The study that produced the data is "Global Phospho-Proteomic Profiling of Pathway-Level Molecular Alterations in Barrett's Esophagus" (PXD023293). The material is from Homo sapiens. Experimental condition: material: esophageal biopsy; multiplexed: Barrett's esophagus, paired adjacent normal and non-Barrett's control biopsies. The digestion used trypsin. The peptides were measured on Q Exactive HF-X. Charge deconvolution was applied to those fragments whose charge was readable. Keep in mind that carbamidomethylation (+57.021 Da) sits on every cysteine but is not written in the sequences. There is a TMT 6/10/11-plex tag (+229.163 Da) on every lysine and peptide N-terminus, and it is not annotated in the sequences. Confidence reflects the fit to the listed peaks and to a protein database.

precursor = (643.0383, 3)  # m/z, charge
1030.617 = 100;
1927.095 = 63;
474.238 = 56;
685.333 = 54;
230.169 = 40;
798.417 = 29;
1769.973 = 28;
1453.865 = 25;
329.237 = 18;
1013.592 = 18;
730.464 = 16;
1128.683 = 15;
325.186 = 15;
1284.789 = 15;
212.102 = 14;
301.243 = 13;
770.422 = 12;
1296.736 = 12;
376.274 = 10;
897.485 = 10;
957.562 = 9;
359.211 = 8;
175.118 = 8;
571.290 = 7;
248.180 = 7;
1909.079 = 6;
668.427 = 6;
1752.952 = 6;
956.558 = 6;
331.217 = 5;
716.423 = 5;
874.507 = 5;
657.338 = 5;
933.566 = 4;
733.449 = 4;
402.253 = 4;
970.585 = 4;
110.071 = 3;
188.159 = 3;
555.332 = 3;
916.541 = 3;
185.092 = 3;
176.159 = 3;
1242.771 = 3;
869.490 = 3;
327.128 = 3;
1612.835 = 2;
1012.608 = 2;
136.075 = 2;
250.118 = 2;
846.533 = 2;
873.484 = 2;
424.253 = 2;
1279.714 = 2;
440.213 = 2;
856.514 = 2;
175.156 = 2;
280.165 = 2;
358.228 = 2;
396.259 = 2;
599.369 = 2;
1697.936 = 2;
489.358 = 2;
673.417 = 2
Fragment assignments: 175.118 y1+ | 733.449 y4+ | 846.533 y5+ | 933.566 y6+ | 1030.617 y7+ | 1242.771 y9+ | 1453.865 y11+ | 359.211 b1+ | 474.238 b2+ | 571.290 b3+ | 685.333 b4+ | 798.417 b5+ | 897.485 b6+ | 716.423 y4-NH3+ | 916.541 y6-NH3+ | 1012.608 y7-H2O+ | 1013.592 y7-NH3+ | 331.217 a1+ | 657.338 a4+ | 770.422 a5+ | 869.490 a6+ | 1927.095 precursor+ | 185.092 int(PS) | 212.102 int(PN) | 325.186 int(PNL) | 327.128 int(DPN) | 424.253 int(PNLV) | 440.213 int(DPNL) | 230.169 cleaved tag
Proposed peptide: EDPNLVPSISNKR, 99%
Theoretical neutral mass: 1926.0940 Da; Matched intensity: 70%; Bond coverage: 10 of 12; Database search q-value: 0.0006; Neutral mass: 1926.093 Da; Stretches of unproven order: S10-K12